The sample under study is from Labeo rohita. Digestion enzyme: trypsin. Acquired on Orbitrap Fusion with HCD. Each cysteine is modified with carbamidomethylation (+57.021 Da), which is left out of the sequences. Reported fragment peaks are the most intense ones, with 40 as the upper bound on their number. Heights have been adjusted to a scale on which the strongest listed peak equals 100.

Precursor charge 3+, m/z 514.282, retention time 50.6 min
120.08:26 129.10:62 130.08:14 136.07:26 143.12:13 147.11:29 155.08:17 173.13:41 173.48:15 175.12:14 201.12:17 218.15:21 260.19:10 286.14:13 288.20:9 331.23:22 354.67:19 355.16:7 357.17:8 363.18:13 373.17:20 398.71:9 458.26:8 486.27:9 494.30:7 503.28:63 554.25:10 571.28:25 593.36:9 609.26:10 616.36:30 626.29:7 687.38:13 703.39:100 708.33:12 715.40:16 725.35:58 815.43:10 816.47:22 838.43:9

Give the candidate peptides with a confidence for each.
VKNDNPGISIGDIAK
Confidence in the match: 99%
Not ruled out: none found

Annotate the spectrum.
y1 at 147.11, y2 at 218.15, y3 at 331.23, y5 at 503.28, y6 at 616.36, y7 at 703.39, y8 at 816.47, b5 at 571.28, b7 at 725.35, b7++ at 363.18, b8 at 838.43, y1-H2O at 129.10, y1-NH3 at 130.08, y2-NH3 at 201.12, b5-NH3 at 554.25, b7-NH3 at 708.33, b7-NH3++ at 354.67, PG internal at 155.08, IGD internal at 286.14, GDIA internal at 357.17, SIGD internal at 373.17

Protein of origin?
High mobility group protein B2 (ROHU_012955, A0A498LD75), residues 241 to 255; the same sequence is also encoded elsewhere (other genes: 1).

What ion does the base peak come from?
m/z 703.39 represents y7, namely the last 7 residues (SIGDIAK), charge 1+.

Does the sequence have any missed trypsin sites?
Uncut after K2; total 1.

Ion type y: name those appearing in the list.
y1, y2, y3, y5, y6, y7 and y8.